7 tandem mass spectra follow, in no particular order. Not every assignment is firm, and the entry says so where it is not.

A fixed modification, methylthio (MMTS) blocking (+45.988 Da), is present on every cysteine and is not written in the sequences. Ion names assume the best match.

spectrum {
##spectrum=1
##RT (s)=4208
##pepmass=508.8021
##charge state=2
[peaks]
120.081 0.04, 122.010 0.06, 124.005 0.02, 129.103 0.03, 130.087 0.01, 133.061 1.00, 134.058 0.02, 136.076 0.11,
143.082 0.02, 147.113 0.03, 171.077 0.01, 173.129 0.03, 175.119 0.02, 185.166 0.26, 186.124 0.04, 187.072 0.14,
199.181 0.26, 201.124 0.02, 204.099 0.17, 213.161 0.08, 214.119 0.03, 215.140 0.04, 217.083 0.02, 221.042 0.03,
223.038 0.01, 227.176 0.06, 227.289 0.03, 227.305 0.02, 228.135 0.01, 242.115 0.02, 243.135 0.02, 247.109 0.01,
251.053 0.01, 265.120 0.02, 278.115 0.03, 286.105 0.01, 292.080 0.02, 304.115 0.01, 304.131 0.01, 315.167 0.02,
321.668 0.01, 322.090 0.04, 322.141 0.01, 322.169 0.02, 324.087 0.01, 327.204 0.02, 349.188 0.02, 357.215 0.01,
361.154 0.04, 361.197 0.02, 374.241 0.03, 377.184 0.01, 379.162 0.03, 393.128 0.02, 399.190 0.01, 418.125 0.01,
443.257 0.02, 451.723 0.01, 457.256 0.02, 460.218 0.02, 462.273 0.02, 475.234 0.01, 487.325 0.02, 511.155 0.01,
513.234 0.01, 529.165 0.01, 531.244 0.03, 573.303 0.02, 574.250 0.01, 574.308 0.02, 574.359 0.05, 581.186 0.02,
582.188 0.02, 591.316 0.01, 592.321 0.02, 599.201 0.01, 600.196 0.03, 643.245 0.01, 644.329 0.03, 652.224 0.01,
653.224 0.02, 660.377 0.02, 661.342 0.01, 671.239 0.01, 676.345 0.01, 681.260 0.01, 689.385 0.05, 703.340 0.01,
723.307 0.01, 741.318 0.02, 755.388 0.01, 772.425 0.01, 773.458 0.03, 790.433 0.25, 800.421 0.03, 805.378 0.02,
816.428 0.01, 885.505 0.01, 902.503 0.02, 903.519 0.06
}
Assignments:
m/z 129.103: y1-H2O
m/z 130.087: y1-NH3
m/z 147.113: y1
m/z 199.181: a2
m/z 227.176: b2
m/z 286.105: int. TDS-H2O
m/z 304.115: int. TDS
m/z 315.167: int. SLN
m/z 357.215: y3-NH3
m/z 374.241: y3
m/z 443.257: b4
m/z 487.325: y4
m/z 574.359: y5
m/z 689.385: y6
m/z 772.425: y7-H2O
m/z 790.433: y7
m/z 885.505: y8-H2O
m/z 903.519: y8
Proposed sequence: LLTDSLNIK, probability 99%
Elemental formula: C45H81N11O15 | Precursor mass error: -1.7 ppm | Cleavages seen: 7 of 8

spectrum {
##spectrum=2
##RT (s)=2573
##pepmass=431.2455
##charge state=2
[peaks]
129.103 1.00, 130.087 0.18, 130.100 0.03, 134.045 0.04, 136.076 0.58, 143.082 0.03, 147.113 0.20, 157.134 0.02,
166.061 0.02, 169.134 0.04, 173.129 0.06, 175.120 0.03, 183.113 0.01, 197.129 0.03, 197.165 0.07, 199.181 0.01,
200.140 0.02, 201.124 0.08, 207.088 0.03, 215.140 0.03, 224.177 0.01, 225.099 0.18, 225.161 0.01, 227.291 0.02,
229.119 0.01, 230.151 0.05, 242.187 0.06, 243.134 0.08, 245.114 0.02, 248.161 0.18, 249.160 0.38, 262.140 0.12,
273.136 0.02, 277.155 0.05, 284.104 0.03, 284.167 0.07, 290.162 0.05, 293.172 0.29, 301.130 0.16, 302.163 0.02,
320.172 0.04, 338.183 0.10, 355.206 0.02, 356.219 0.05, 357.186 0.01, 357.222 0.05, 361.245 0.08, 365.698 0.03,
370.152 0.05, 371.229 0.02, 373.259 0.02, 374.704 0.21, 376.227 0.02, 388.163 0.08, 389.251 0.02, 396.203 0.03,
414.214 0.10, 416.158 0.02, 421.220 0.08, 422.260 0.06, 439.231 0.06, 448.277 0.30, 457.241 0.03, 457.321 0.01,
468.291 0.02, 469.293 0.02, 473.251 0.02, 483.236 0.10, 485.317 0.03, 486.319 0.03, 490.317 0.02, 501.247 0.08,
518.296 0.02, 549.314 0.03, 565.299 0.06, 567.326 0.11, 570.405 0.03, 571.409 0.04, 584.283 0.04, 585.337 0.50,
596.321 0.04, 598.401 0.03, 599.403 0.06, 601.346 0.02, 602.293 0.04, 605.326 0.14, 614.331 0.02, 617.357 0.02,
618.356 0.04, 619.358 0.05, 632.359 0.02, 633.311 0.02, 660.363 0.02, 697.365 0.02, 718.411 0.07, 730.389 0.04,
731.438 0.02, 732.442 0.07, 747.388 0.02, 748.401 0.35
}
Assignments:
m/z 129.103: y1-H2O
m/z 130.087: y1-NH3
m/z 136.076: immonium Y
m/z 147.113: y1
m/z 173.129: int. SI-CO
m/z 183.113: int. SI-H2O
m/z 197.129: int. IT-H2O
m/z 201.124: int. SI
m/z 207.088: int. HS-H2O
m/z 215.140: int. IT
m/z 225.099: int. HS
m/z 230.151: y2-H2O
m/z 248.161: y2
m/z 249.160: a2
m/z 273.136: int. YH-CO
m/z 277.155: b2
m/z 284.167: y5-H2O²⁺
m/z 293.172: y5²⁺
m/z 301.130: int. YH
m/z 320.172: int. HSI-H2O
m/z 338.183: int. HSI
m/z 361.245: y3
m/z 365.698: y6-H2O²⁺
m/z 370.152: int. YHS-H2O
m/z 374.704: y6²⁺
m/z 388.163: int. YHS
m/z 396.203: b3-H2O
m/z 414.214: b3
m/z 439.231: int. HSIT
m/z 448.277: y4
m/z 473.251: a4
m/z 483.236: b4-H2O
m/z 501.247: b4
m/z 567.326: y5-H2O
m/z 585.337: y5
m/z 596.321: b5-H2O
m/z 614.331: b5
m/z 697.365: b6-H2O
m/z 730.389: y6-H2O
m/z 748.401: y6
Proposed sequence: IYHSITK, probability 99%
Elemental formula: C40H64N10O11 | Precursor mass error: +1.0 ppm | Cleavages seen: 6 of 6

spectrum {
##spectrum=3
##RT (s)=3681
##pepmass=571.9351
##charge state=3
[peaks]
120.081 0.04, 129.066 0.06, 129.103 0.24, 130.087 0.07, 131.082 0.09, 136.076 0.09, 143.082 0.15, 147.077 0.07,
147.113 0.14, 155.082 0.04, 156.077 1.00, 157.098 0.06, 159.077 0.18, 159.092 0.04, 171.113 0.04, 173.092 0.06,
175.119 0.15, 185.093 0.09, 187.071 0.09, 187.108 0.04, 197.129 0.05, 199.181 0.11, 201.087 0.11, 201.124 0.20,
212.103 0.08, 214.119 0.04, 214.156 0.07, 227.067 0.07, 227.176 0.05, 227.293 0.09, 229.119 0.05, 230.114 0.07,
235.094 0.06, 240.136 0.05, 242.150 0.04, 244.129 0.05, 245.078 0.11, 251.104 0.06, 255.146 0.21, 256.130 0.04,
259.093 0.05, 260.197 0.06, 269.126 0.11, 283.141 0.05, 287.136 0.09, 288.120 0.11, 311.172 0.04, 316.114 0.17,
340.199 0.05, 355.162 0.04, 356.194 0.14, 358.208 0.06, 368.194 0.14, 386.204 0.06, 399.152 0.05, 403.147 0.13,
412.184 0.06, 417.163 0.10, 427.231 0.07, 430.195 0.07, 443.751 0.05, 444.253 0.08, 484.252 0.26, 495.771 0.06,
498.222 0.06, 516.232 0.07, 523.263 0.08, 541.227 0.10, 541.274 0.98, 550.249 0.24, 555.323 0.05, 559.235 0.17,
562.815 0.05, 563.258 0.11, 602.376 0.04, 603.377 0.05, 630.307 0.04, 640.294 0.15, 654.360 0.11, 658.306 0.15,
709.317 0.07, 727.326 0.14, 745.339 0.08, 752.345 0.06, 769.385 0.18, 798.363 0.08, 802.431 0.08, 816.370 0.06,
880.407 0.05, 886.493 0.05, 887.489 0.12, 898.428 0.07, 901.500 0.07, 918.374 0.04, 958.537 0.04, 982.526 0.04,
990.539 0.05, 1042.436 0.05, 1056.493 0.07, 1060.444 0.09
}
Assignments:
m/z 129.066: int. GA
m/z 131.082: int. TG-CO
m/z 143.082: b2
m/z 155.082: int. AT-H2O
m/z 156.077: y1
m/z 159.077: int. TG
m/z 171.113: int. LG
m/z 173.092: int. AT
m/z 187.071: int. GE
m/z 187.108: int. VS
m/z 201.087: int. AE
m/z 201.124: int. TV
m/z 212.103: int. ATG-H2O
m/z 214.119: y4²⁺
m/z 227.067: int. ED-H2O
m/z 229.119: int. EV
m/z 230.114: int. ATG
m/z 244.129: b3
m/z 245.078: int. ED
m/z 255.146: y2
m/z 259.093: int. EE
m/z 283.141: b4-H2O
m/z 287.136: int. GGAT
m/z 288.120: int. TGE
m/z 316.114: int. GEE
m/z 356.194: y3
m/z 403.147: int. SAED
m/z 412.184: b5-H2O
m/z 417.163: int. TGEE
m/z 427.231: y4
m/z 430.195: b5
m/z 484.252: y5
m/z 523.263: y6-H2O
m/z 541.227: b6-H2O
m/z 541.274: y6
m/z 559.235: b6
m/z 630.307: a7
m/z 640.294: b7-H2O
m/z 654.360: y7
m/z 658.306: b7
m/z 727.326: b8-H2O
m/z 745.339: b8
m/z 769.385: y8
m/z 798.363: b9-H2O
m/z 816.370: b9
m/z 898.428: y9
m/z 1042.436: b11-H2O
m/z 1056.493: y11
m/z 1060.444: b11
Proposed sequence: AATGEEVSAEDLGGATVH, probability 99%
Elemental formula: C70H112N20O30 | Precursor mass error: -1.1 ppm | Cleavages seen: 15 of 17

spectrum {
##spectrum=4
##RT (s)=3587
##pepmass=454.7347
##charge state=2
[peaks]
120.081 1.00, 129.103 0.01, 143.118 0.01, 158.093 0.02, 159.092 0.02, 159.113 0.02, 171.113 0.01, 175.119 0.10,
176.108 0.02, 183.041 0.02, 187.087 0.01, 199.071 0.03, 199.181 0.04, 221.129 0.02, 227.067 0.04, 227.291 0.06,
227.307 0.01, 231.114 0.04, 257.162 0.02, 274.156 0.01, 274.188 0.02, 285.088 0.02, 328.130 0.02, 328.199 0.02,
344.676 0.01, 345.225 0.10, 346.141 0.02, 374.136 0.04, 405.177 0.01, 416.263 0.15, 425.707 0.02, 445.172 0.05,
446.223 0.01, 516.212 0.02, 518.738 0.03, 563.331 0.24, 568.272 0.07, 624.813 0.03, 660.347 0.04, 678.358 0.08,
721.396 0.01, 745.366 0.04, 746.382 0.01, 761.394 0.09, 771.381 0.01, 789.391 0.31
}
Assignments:
m/z 120.081: immonium F
m/z 143.118: int. AV-CO
m/z 158.093: y1-NH3
m/z 171.113: int. AV
m/z 175.119: y1
m/z 199.071: int. T(-18.01)D
m/z 231.114: b2
m/z 257.162: y2-NH3
m/z 274.188: y2
m/z 328.130: b3-H2O
m/z 328.199: y3-NH3
m/z 345.225: y3
m/z 346.141: b3
m/z 405.177: int. DFAA
m/z 416.263: y4
m/z 446.223: p-NH3²⁺
m/z 563.331: y5
m/z 660.347: y6-H2O
m/z 678.358: y6
m/z 761.394: y7
Proposed sequence: FT(-18.01)DFAAVR, probability 90%
Elemental formula: C43H61N11O11 | Precursor mass error: -0.4 ppm | Cleavages seen: 7 of 7

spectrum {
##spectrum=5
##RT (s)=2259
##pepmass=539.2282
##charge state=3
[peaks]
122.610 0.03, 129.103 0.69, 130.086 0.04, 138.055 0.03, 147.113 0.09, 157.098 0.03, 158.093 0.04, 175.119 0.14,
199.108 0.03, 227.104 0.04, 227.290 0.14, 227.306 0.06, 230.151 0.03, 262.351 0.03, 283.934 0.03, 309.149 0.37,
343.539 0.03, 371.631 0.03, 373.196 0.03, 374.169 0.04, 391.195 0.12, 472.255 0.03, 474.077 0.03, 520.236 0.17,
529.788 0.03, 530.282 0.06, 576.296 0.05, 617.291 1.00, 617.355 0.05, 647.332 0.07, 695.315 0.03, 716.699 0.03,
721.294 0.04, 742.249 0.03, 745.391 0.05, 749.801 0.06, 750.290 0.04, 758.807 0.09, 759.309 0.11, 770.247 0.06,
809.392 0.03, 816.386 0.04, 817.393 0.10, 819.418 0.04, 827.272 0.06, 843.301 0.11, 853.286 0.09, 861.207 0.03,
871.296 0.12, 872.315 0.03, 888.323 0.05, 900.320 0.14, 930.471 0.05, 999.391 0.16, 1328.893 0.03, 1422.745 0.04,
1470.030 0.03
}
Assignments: none
Proposed sequence: no confident match

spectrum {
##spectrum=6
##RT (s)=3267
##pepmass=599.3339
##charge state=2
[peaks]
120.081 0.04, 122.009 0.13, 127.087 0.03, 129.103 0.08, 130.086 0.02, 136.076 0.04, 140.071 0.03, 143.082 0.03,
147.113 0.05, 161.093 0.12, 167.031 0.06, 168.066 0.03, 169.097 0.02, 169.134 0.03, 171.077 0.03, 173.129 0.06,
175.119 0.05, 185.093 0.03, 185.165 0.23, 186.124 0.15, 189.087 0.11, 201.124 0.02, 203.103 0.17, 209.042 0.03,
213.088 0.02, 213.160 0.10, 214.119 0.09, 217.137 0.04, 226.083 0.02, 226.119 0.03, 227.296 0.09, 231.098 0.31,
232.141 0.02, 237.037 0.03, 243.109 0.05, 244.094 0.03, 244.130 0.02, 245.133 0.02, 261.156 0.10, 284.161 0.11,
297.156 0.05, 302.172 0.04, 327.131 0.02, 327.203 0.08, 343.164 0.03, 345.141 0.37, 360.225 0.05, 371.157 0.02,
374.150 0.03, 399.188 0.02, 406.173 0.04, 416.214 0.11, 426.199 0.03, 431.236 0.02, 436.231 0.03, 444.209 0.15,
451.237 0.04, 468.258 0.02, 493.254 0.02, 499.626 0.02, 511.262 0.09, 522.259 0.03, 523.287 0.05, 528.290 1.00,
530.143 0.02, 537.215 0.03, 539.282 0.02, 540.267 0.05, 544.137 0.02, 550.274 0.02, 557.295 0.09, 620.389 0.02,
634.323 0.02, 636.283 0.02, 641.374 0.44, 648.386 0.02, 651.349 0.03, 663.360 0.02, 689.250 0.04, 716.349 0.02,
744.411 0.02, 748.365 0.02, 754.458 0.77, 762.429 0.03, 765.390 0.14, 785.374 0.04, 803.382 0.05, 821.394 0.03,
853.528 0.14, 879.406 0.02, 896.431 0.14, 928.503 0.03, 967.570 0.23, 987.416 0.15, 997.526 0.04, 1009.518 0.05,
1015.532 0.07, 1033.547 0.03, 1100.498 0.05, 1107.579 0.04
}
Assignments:
m/z 169.097: int. PA
m/z 175.119: y1
m/z 185.165: int. VL-CO
m/z 186.124: int. NV-CO
m/z 203.103: a2
m/z 213.088: b2-H2O
m/z 213.160: int. VL
m/z 214.119: int. NV
m/z 226.083: int. EN-H2O
m/z 231.098: b2
m/z 232.141: y2
m/z 244.094: int. EN
m/z 297.156: int. PAQ
m/z 327.131: b3-H2O
m/z 327.203: int. NVL
m/z 343.164: int. ENV
m/z 345.141: b3
m/z 416.214: a4
m/z 426.199: b4-H2O
m/z 431.236: y4
m/z 444.209: b4
m/z 511.262: y5-NH3
m/z 528.290: y5
m/z 539.282: b5-H2O
m/z 540.267: b5-NH3
m/z 557.295: b5
m/z 641.374: y6
m/z 754.458: y7
m/z 853.528: y8
m/z 967.570: y9
Proposed sequence: TENVLIPAQGR, probability 99%
Elemental formula: C51H88N16O17 | Precursor mass error: +1.6 ppm | Cleavages seen: 8 of 10

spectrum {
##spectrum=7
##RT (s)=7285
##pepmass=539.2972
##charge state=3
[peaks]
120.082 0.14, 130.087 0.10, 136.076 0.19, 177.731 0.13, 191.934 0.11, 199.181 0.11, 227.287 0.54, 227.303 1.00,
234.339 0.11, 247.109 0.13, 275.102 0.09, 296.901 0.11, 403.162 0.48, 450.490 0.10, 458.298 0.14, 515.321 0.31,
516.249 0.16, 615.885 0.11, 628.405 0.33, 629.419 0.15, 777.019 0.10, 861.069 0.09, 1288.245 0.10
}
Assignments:
m/z 130.087: y1-NH3
m/z 136.076: immonium Y
m/z 247.109: a2
m/z 275.102: b2
m/z 403.162: b3
m/z 458.298: y4
m/z 515.321: y5
m/z 516.249: b4
m/z 628.405: y6
Proposed sequence: (-18.01)-EYQIIDMLIGPTLK, probability 40%; something else, probability 60%

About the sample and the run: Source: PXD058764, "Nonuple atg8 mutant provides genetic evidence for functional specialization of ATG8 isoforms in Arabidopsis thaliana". The sample analysed here came from Arabidopsis thaliana. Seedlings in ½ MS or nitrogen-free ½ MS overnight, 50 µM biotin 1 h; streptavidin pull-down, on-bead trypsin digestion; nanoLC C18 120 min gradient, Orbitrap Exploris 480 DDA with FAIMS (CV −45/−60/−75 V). Conditions of this sample: strain: Col-0; material: seedlings, 7-day-old; extract: streptavidin pull-down of biotinylated proteins, on-bead trypsin digest. Proteolysis: trypsin. Which instrument and fragmentation? Orbitrap Exploris 480 and HCD.